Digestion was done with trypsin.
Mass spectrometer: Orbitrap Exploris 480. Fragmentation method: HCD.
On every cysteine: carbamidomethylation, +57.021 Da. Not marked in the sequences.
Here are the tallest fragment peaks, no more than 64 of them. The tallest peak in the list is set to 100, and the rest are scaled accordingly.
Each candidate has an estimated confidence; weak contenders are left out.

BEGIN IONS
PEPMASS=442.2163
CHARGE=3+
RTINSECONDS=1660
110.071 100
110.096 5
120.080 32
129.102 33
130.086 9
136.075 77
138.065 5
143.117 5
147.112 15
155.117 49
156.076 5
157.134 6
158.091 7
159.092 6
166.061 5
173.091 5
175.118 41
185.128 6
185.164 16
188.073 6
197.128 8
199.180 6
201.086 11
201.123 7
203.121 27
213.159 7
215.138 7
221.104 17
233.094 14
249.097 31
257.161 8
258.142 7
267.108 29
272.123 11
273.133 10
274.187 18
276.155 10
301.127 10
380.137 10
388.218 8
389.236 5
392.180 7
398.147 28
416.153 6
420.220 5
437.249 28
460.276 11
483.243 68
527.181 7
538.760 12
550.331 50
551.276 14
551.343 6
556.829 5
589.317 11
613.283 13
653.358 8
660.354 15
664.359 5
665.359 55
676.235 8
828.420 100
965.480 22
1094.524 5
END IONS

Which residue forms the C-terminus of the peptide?
Residue: arginine (R).

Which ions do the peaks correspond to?
175.118 (y1); 274.187 (y2); 437.249 (y3); 550.331 (y4); 665.359 (y5); 828.420 (y6); 965.480 (y7); 483.243 (y7^2); 1094.524 (y8); 613.283 (y9^2); 158.091 (y1-NH3); 257.161 (y2-NH3); 420.220 (y3-NH3); 538.760 (y8-H2O^2); 203.121 (a2); 249.097 (internal EH-H2O); 267.108 (internal EH); 273.133 (internal HY-CO); 301.127 (internal HY); 380.137 (internal MEH-H2O); 392.180 (internal YDL); 398.147 (internal MEH); 416.153 (internal HYD); 110.071 (Imm-H); 136.075 (Imm-Y)

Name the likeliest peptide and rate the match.
VMEHYDLYVR
Match confidence: 0.99
Alternative assignments: none

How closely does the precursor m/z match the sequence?
Expected m/z 442.2167; deviation -0.8 ppm.

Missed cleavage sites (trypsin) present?
No site was missed.

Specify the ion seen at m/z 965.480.
You are looking at y7 at m/z 965.480, which corresponds to the last 7 residues (HYDLYVR), charge 1+.